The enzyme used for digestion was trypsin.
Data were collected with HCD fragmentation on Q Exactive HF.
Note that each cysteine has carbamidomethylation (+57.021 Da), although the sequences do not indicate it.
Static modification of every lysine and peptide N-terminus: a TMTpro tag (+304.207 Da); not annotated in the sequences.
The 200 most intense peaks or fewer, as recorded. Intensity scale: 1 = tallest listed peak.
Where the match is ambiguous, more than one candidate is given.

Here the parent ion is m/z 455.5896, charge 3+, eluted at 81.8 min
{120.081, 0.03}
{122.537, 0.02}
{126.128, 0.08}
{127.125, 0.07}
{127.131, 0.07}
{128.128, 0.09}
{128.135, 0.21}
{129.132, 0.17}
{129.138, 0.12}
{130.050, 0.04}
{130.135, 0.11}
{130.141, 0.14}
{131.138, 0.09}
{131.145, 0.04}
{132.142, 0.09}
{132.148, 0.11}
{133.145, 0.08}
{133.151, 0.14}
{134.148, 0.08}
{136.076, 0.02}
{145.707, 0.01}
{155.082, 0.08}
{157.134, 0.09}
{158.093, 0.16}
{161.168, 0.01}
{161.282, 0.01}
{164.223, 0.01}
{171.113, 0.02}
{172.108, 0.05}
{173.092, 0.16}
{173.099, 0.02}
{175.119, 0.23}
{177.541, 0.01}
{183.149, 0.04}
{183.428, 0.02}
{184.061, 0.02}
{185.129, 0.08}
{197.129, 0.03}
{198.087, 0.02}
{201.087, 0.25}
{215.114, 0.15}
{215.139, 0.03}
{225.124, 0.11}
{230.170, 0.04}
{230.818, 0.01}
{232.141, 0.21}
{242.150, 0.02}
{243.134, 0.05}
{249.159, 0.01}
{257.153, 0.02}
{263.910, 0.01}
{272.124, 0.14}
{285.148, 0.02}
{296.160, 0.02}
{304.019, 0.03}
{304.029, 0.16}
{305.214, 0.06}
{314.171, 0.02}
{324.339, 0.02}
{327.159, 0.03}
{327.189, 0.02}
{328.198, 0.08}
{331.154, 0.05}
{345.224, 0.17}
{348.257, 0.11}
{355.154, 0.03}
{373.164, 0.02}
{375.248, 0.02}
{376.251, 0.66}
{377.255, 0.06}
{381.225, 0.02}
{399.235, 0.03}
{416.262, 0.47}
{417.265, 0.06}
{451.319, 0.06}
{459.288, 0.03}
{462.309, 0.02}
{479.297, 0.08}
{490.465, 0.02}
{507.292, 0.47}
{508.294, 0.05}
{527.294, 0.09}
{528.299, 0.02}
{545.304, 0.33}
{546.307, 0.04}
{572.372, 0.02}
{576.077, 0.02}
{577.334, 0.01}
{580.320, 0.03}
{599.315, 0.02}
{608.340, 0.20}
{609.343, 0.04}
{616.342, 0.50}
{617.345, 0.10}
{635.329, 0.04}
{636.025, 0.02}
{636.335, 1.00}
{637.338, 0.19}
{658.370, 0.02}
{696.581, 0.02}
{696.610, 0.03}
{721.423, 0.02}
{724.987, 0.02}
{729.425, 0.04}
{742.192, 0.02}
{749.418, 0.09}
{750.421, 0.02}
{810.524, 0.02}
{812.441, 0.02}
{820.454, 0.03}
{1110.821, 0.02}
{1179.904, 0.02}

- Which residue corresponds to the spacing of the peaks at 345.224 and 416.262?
  Observed difference: 71.038. Matching residue: alanine (A). Residue mass: 71.037.

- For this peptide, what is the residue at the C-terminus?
  R (arginine).

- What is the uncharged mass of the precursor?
  1363.747 Da, where the mass equals 3 times (m/z − 1.00728).

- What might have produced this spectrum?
  AMEIAEALGR (confidence 99%)

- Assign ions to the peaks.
  636.335: b_3+, 376.251: b_1+, 616.342: y_6+, 507.292: b_2+, 416.262: y_4+, 545.304: y_5+, 201.087: internal AE, 175.119: y_1+, 128.135: reporter, 232.141: y_2+, 608.340: a_3+, 637.338: b_3+ isotope, 129.132: reporter, 345.224: y_3+, 158.093: y_1-NH3+, 173.092: internal AE-CO, 215.114: y_2-NH3+, 272.124: internal AEA, 130.141: reporter, 133.151: reporter, 129.138: reporter, 225.124: internal EI-H2O, 348.257: a_1+, 132.148: reporter, 130.135: reporter, 617.345: y_6+ isotope, 131.138: reporter, 527.294: y_5-H2O+, 157.134: internal IA-CO, 128.128: reporter, 749.418: b_4+, 132.142: reporter, 134.148: reporter, 133.145: reporter, 126.128: reporter, 328.198: y_3-NH3+, 185.129: internal IA, 479.297: a_2+, 127.131: reporter, 127.125: reporter, 305.214: cleaved tag, 417.265: y_4+ isotope, 377.255: b_1+ isotope, 243.134: internal EI, 508.294: b_2+ isotope, 131.145: reporter, 729.425: y_7+, 609.343: a_3+ isotope, 546.307: y_5+ isotope, 399.235: y_4-NH3+, 215.139: internal EI-CO, 820.454: b_5+, 171.113: internal LG, 296.160: internal EIA-H2O, 721.423: a_4+, 750.421: b_4+ isotope, 314.171: internal EIA, 599.315: y_6-NH3+, 528.299: y_5-H2O+ isotope, 242.150: internal ALG